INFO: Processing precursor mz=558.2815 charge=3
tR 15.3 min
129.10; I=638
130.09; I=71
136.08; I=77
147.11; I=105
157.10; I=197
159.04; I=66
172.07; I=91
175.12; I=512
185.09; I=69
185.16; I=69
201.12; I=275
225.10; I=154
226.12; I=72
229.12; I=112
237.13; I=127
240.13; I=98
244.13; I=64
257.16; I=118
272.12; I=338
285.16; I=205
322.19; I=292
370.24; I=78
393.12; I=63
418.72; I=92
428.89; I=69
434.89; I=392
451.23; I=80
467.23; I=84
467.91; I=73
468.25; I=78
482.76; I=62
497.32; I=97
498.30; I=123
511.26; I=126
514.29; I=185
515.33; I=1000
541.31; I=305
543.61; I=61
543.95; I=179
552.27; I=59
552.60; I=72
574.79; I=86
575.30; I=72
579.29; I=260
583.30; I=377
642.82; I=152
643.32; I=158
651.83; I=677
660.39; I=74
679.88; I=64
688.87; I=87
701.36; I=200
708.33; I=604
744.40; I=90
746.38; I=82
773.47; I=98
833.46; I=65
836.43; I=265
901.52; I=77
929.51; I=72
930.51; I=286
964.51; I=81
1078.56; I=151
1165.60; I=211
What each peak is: y1 at 175.12; y2 at 322.19; y3 at 451.23; y3²⁺ at 226.12; y4 at 579.29; y5 at 708.33; y6 at 836.43; y6²⁺ at 418.72; y7 at 964.51; y7²⁺ at 482.76; y8 at 1078.56; y9 at 1165.60; y9²⁺ at 583.30; y10²⁺ at 651.83; y10³⁺ at 434.89; y11²⁺ at 701.36; y11³⁺ at 467.91; b1 at 159.04; b2 at 272.12; y9-NH3²⁺ at 574.79; y10-H2O²⁺ at 642.82; y10-NH3²⁺ at 643.32; a2 at 244.13; int. HS at 225.10; int. VH at 237.13; int. HSNK at 467.23; y11³⁺ M+1 at 468.25
Interpretation: [+43.0058]-DLVHSNKKEQEFR (prob. 99%)
Modifications: carbamylation on the N-terminus
Formula: C71H113N23O24
Theoretical neutral mass: 1671.8329 Da
Matched intensity: 50%
Cleavages seen: 12 of 12
Protein: Thyroid hormone receptor-associated protein 3 (THRAP3, Q9Y2W1)
Protein positions: 596-608
Species: Homo sapiens
Observed mass: 1671.823 Da
Stretches of unproven order: none

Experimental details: The sample material stems from Homo sapiens. Protein cleavage by trypsin. The data were collected using HCD fragmentation.